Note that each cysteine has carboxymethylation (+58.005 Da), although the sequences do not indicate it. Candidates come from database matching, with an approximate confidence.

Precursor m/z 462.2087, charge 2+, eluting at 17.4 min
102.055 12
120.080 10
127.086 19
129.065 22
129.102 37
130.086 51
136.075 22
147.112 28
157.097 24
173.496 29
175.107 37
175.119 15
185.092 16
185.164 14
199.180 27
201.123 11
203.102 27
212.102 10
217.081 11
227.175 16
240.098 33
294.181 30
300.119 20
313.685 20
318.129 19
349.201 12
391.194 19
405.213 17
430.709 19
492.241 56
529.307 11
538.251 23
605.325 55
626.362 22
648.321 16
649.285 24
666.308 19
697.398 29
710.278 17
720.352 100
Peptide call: EQQDEFK
Certainty: 98%
Chemical formula: C39H58N10O16
Theoretical neutral mass: 922.4032 Da
Precursor mass error: -0.4 ppm
Intensity explained: 28%
Cleavages seen: 4 of 6
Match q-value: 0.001
Measured neutral mass: 922.403 Da
Matched peaks: 147.112 y1 +K, 294.181 y2 +F, 538.251 y4 +DE, 666.308 y5 +Q, 129.102 y1-H2O, 130.086 y1-NH3, 405.213 y3-H2O, 649.285 y5-NH3, 240.098 b2-H2O, 102.055 a1, 120.080 immonium F

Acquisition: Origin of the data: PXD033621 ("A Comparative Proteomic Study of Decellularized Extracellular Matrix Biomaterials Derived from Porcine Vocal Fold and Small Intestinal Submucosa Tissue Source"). The material is from Sus scrofa. Sample details: material: vocal fold; treatment: decellularized. Protein cleavage by trypsin. Recorded on Orbitrap Fusion.